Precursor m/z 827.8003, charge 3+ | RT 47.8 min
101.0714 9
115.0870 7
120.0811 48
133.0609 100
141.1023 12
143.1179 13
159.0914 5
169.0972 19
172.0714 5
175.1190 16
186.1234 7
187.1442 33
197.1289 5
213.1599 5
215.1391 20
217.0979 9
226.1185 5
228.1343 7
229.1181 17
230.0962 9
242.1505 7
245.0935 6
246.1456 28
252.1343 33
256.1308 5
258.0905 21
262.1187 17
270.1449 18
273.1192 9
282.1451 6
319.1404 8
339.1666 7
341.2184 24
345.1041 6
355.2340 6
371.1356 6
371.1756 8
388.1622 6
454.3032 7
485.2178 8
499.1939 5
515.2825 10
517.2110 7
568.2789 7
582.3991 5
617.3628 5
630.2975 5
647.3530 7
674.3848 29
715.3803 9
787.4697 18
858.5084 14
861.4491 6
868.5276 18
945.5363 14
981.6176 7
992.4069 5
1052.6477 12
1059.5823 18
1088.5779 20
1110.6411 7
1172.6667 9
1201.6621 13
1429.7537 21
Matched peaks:
| m/z | ion |
|---|---|
| 175.12 | y1+ +R |
| 617.36 | y5+ |
| 674.38 | y6+ +G |
| 787.47 | y7+ +I |
| 858.51 | y8+ +A |
| 945.54 | y9+ +S |
| 1059.58 | y10+ +N |
| 1172.67 | y11+ +L |
| 1429.75 | y13+ +PC(+57.02) |
| 715.38 | y13++ |
| 186.12 | b1+ +(+57.02)-K |
| 582.40 | b5+ |
| 868.53 | b9+ |
| 981.62 | b10+ +L |
| 1052.65 | b11+ +A |
| 228.13 | int. GGL |
| 242.15 | int. GLA |
| 273.12 | int. NSA |
| 371.18 | int. PC(+57.02)L |
| 485.22 | int. PC(+57.02)LN |
Best candidate: (+57.02)-KVAILTAGGLAPC(+57.02)LNSAIGSLIER
P(correct): 0.80
Could also be: K(+57.02)VAILTAGGLAPC(+57.02)LNSAIGSLIER (confidence 0.10)
Positional isomers that this scan does not fully resolve.

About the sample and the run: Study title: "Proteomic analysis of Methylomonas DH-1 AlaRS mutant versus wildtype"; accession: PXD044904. Derived from Methylomonas sp. Recorded for this sample: strain: DH-1; material: cells; medium: nitrate mineral salts medium with 20% methane. The enzyme used for digestion was trypsin. Instrument: Q Exactive Plus (fragmentation by HCD).